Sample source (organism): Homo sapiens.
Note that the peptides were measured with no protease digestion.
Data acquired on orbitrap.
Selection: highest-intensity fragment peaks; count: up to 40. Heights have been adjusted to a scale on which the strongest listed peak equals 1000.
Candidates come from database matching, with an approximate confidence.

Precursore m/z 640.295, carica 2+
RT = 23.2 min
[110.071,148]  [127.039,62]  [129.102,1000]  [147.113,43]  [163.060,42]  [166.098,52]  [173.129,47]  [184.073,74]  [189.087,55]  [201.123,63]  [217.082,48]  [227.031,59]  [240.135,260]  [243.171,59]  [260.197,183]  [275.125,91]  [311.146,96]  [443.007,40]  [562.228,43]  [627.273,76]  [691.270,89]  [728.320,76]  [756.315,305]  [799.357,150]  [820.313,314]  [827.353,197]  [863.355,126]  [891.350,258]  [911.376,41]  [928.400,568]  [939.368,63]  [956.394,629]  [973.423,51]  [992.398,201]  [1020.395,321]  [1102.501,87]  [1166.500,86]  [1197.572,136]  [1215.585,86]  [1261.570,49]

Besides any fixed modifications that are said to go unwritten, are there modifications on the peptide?
Yes, the peptide has oxidation on M3.

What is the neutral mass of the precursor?
It comes to 1278.575 Da, via (m/z − 1.00728) × 2.

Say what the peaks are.
260.197 y2+ +KL | 562.228 b4+ | 691.270 b5+ +E | 820.313 b6+ +E | 891.350 b7+ +A | 1020.395 b8+ +E | 243.171 y2-NH3+ | 627.273 b5-CH4SO+ | 756.315 b6-CH4SO+ | 827.353 b7-CH4SO+ | 956.394 b8-CH4SO+ | 863.355 a7+ | 992.398 a8+

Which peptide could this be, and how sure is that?
REM(ox)EEEAEKL (near certain)